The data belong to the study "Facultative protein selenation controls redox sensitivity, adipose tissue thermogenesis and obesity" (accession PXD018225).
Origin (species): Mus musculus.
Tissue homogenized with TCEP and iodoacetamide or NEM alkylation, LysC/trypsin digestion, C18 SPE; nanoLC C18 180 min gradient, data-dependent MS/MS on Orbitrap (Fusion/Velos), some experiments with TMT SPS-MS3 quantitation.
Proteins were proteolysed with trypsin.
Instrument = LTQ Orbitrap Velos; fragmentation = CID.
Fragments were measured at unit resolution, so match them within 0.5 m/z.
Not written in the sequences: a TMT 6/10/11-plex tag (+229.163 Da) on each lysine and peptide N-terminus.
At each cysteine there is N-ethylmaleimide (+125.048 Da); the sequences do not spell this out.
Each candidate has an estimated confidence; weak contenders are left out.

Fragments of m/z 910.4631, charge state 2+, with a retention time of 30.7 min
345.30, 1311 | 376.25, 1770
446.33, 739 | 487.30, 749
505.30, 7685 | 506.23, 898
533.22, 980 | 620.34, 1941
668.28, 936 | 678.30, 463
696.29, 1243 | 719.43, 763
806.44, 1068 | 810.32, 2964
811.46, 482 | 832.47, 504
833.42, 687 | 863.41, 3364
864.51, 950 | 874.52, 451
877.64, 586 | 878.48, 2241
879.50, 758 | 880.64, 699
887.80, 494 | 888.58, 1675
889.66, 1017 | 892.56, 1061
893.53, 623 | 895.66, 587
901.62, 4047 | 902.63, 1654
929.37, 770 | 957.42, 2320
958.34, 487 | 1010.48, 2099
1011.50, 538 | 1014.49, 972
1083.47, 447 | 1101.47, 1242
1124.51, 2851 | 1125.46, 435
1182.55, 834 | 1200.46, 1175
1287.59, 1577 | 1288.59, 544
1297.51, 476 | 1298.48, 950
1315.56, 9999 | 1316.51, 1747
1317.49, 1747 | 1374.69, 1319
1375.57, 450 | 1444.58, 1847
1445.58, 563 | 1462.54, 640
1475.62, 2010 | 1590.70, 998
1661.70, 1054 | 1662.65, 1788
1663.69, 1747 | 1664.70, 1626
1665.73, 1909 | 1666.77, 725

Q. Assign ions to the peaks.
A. 376.25 is y1 +K, 505.30 is y2 +E, 620.34 is y3 +D, 719.43 is y4 +V, 806.44 is y5 +S, 863.41 is y6 +G, 1010.48 is y7 +F, 1124.51 is y8 +N, 1287.59 is y9 +Y, 1374.69 is y10 +S, 1475.62 is y11 +T, 345.30 is b1 +D, 446.33 is b2 +T, 533.22 is b3 +S, 696.29 is b4 +Y, 810.32 is b5 +N, 957.42 is b6 +F, 1014.49 is b7 +G, 1101.47 is b8 +S, 1200.46 is b9 +V, 1315.56 is b10 +D, 1444.58 is b11 +E, 487.30 is y2-H2O, 678.30 is b4-H2O, 1083.47 is b8-H2O, 1182.55 is b9-H2O, 1297.51 is b10-H2O, 1298.48 is b10-NH3, 668.28 is a4, 929.37 is a6, 901.62 is parent-H2O++, 506.23 is y2 iso1, 811.46 is b5 iso1, 864.51 is y6 iso1, 958.34 is b6 iso1, 1011.50 is y7 iso1, 1125.46 is y8 iso1, 1288.59 is y9 iso1, 1316.51 is b10 iso1, 1375.57 is y10 iso1, 1445.58 is b11 iso1

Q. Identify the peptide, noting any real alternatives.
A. DTSYNFGSVDEK
Assignment confidence: confident, 99%
Runners-up: none

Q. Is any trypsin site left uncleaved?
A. None.